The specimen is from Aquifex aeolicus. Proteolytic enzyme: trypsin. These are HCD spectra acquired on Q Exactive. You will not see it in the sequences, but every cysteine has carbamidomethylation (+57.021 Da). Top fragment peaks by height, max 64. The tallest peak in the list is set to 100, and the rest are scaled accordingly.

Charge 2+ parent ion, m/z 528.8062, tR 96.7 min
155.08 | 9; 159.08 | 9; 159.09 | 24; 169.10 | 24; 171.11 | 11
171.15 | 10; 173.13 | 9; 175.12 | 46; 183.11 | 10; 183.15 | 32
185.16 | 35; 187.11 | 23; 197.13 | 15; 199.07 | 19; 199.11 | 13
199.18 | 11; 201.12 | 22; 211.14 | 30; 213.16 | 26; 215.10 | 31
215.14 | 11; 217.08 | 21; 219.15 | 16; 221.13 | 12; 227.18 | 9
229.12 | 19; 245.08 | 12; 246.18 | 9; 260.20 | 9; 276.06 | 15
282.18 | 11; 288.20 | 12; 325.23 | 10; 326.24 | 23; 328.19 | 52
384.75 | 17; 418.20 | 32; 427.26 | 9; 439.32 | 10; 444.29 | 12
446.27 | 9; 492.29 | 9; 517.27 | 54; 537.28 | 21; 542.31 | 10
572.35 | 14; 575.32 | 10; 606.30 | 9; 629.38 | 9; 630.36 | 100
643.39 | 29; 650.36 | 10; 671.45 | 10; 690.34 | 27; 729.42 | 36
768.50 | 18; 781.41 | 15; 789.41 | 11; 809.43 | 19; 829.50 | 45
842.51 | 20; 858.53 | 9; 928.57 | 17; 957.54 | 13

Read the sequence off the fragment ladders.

The precursor, m/z 528.8062 with charge state 2+, has neutral mass 1055.598 Da.

y-ion series, C-terminus onward, starting at 19.018 (water plus a proton):
y1 175.12: +156.10 = R
y 418.20: +243.08 = a gap that fits D + Q, or E + N (order open)
y 517.27: +99.07 = V
y 630.36: +113.09 = L/I
y 729.42: +99.06 = V
y 842.51: +113.09 = L/I
y 957.54: +115.03 = D
The gap from the last y ion to the whole peptide (MH+) is 99.07, which corresponds to V

Stepping through the b ions from the N-terminus, beginning from a proton (1.007):
b2 215.10: +214.09 = a gap that fits D + V (order open)
b3 328.19: +113.09 = L/I
b4 427.26: +99.07 = V

So far the sequence reads VDLVLV[243.08 Da]R, with masses in place of the unread parts. L is written for L/I.

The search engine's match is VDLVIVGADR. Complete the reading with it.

243.08: GAD, 243.086 by calculation
The whole peptide comes to 1055.598 Da, against 1055.598 measured.

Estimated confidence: 99%
Fragment matches: {"630.36": "y_6", "517.27": "y_5", "328.19": "b_3", "175.12": "y_1", "729.42": "y_7", "418.20": "y_4", "215.10": "b_2", "187.11": "a_2", "842.51": "y_8", "957.54": "y_9", "427.26": "b_4"}